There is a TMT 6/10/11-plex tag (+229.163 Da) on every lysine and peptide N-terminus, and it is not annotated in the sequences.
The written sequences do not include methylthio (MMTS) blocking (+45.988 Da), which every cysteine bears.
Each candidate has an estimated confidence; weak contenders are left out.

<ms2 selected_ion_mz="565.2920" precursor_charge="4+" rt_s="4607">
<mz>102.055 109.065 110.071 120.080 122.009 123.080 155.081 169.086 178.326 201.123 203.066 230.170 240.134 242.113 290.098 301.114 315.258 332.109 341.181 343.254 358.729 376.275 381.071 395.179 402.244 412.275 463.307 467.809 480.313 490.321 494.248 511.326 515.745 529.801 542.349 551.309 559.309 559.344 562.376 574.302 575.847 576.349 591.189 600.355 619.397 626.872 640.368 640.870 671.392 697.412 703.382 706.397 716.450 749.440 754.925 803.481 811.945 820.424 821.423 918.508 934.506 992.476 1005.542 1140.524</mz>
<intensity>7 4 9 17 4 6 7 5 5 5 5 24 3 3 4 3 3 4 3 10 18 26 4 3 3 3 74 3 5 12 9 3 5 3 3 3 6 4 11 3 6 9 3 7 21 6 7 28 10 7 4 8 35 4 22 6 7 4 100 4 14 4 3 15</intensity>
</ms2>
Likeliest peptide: IFSEN[Deamidated]ICGLSDSPGVSK, almost certain, 99%
Modifications: deamidation on N5
Monoisotopic mass: 2257.1376 Da
Precursor mass error: +0.6 ppm
Share of listed intensity explained: 67%
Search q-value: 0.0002
Protein: Myosin-binding protein C, fast-type (Mybpc2, Q5XKE0)
Residues: 1001-1017
Neutral mass: 2257.139 Da
Residues the ladder does not order: S3-E4, C7-G8
Interpreted peaks: imm. E = 102.055 | imm. F = 120.080 | int PG = 155.081 | int LS = 201.123 | int SD = 203.066 | whole tag = 230.170 | int SPG = 242.113 | int SDS = 290.098 | a1 = 315.258 | int SEN[Deamidated] = 332.109 | int SPGV = 341.181 | b1 = 343.254 | y5^2+ = 358.729 | y1 = 376.275 | y6^2+ = 402.244 | y2 = 463.307 | b2 = 490.321 | b3-18 = 559.344 | y3 = 562.376 | y4 = 619.397 | b4 = 706.397 | y5 = 716.450 | y6 = 803.481 | b5 = 821.423 | y7 = 918.508 | b6 = 934.506 | y8 = 1005.542 | b8 = 1140.524

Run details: Source species: Mus musculus. Sample details: strain: C57BL/6J; material: quadriceps muscle; extract: TiO2 phosphopeptide enrichment (acetyl-lysine flow-through); sex: female; mixed groups: young, aged, aged + Corylin, pooled reference. The proteins had been digested by trypsin. Instrument: Orbitrap Fusion Lumos.